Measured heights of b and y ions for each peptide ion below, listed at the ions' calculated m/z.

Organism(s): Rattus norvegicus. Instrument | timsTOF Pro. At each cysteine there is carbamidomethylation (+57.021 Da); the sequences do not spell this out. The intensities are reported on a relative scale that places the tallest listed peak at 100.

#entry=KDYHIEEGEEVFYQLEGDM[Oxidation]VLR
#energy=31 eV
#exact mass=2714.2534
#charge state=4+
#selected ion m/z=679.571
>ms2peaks
387.271=65 [y3] | 615.767=100 [b10++] | 665.302=72 [b11++] | 706.355=92 [y6] | 738.836=85 [b12++] | 835.398=52 [y7] |
940.939=48 [b15++] | 948.482=71 [y8] | 1076.541=40 [y9] | 1329.596=47 [b11]

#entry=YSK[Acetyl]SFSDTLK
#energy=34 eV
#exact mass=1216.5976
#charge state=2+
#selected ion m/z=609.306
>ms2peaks
260.197=25 [y2] | 361.245=22 [y3] | 421.208=18 [b3] | 476.271=20 [y4] | 508.240=22 [b4] | 563.304=27 [y5] |
710.372=24 [y6] | 797.404=100 [y7] | 857.368=20 [b7] | 958.415=17 [b8] | 967.509=27 [y8] | 1054.542=22 [y9] |
1071.499=17 [b9]

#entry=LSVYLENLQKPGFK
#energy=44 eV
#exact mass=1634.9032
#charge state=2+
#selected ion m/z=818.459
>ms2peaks
351.203=53 [y3] | 448.255=52 [y4] | 463.255=40 [b4] | 576.350=100 [y5] | 704.409=60 [y6] | 705.382=65 [b6] |
817.493=70 [y7] | 819.425=48 [b7] | 931.536=50 [y8] | 932.509=66 [b8] | 1060.567=46 [b9] | 1060.579=38 [y9] |
1173.663=46 [y10] | 1336.726=26 [y11]

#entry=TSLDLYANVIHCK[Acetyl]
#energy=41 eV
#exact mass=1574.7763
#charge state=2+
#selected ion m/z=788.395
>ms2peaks
302.171=31 [b3] | 349.154=35 [y2] | 417.198=100 [b4] | 486.213=99 [y3] | 530.282=19 [b5] | 599.297=31 [y4] |
693.345=23 [b6] | 698.365=48 [y5] | 764.383=13 [b7] | 812.408=56 [y6] | 878.425=3 [b8] | 883.445=64 [y7] |
977.494=17 [b9] | 1046.509=67 [y8] | 1090.578=7 [b10] | 1159.593=18 [y9] | 1227.637=4 [b11] | 1274.620=15 [y10] |
1387.667=6 [b12] | 1387.704=13 [y11]

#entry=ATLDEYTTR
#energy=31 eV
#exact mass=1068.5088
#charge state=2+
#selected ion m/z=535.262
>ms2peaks
276.167=97 [y2] | 377.214=100 [y3] | 401.203=32 [b4] | 530.246=34 [b5] | 540.278=47 [y4] | 669.320=65 [y5] |
784.347=55 [y6] | 897.431=32 [y7] | 998.479=40 [y8]

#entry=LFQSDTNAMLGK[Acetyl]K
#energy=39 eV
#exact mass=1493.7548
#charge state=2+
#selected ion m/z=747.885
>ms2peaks
261.160=47 [b2] | 317.218=32 [y2] | 374.240=75 [y3] | 389.218=73 [b3] | 476.250=41 [b4] | 487.324=51 [y4] |
591.277=29 [b5] | 618.364=29 [y5] | 689.401=24 [y6] | 692.325=22 [b6] | 803.444=54 [y7] | 806.368=31 [b7] |
877.405=24 [b8] | 904.492=51 [y8] | 1008.445=17 [b9] | 1019.519=100 [y9] | 1106.551=98 [y10] | 1121.530=30 [b10] |
1234.610=30 [y11] | 1381.678=9 [y12]

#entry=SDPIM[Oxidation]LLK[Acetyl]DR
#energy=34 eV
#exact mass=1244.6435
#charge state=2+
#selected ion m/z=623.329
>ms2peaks
290.146=17 [y2] | 300.119=38 [b3] | 413.203=19 [b4] | 460.251=55 [y3] | 560.238=23 [b5] | 573.336=87 [y4] |
673.323=17 [b6] | 686.420=100 [y5] | 786.407=6 [b7] | 833.455=95 [y6] | 946.539=33 [y7] | 956.512=8 [b8] |
1043.592=20 [y8] | 1071.539=2 [b9] | 1158.619=9 [y9]

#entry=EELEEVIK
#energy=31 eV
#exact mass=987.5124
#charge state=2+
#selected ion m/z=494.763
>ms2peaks
259.092=84 [b2] | 359.265=79 [y3] | 372.177=51 [b3] | 488.308=49 [y4] | 617.350=100 [y5] | 630.262=9 [b5] |
730.435=58 [y6]

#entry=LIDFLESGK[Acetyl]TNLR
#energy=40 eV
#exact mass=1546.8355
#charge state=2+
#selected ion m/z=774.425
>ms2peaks
227.175=40 [b2] | 288.203=39 [y2] | 342.202=87 [b3] | 402.246=26 [y3] | 489.271=46 [b4] | 503.294=45 [y4] |
602.355=32 [b5] | 673.399=68 [y5] | 730.421=75 [y6] | 731.397=54 [b6] | 817.453=83 [y7] | 818.429=39 [b7] |
946.495=97 [y8] | 1045.556=23 [b9] | 1059.579=100 [y9] | 1146.604=22 [b10] | 1206.648=31 [y10] | 1260.647=23 [b11] |
1321.675=29 [y11]

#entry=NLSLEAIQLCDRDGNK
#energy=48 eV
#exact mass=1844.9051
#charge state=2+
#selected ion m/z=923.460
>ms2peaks
315.166=51 [b3] | 318.177=100 [y3] | 557.293=10 [b5] | 589.305=32 [y5] | 628.330=45 [b6] | 704.332=33 [y6] |
741.414=82 [b7] | 864.363=40 [y7] | 977.447=32 [y8] | 982.557=44 [b9] | 1105.505=57 [y9] | 1289.627=46 [y11] |
1418.669=29 [y12]

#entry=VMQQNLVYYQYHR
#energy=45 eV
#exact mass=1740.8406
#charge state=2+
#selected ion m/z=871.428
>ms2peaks
475.241=100 [y3] | 603.300=61 [y4] | 714.360=42 [b6] | 766.363=48 [y5] | 929.426=72 [y6] | 1028.495=44 [y7] |
1141.579=37 [y8]

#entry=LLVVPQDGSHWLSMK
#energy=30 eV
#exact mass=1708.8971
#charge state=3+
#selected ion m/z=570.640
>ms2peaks
227.175=15 [b2] | 326.244=10 [b3] | 365.185=13 [y3] | 478.269=12 [y4] | 594.777=54 [y10++] | 643.303=100 [y11++] |
664.349=16 [y5] | 692.838=34 [y12++] | 742.372=16 [y13++] | 798.914=12 [y14++] | 801.408=14 [y6] | 945.461=8 [y8] |
1060.488=20 [y9] | 1188.547=16 [y10] | 1285.599=15 [y11]

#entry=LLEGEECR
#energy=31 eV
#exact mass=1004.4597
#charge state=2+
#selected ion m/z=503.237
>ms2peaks
335.150=73 [y2] | 464.192=81 [y3] | 650.256=80 [y5] | 779.299=100 [y6] | 892.383=41 [y7]

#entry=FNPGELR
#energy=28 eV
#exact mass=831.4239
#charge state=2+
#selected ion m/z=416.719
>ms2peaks
262.119=80 [b2] | 288.203=75 [y2] | 474.267=56 [y4] | 571.320=100 [y5] | 685.363=51 [y6]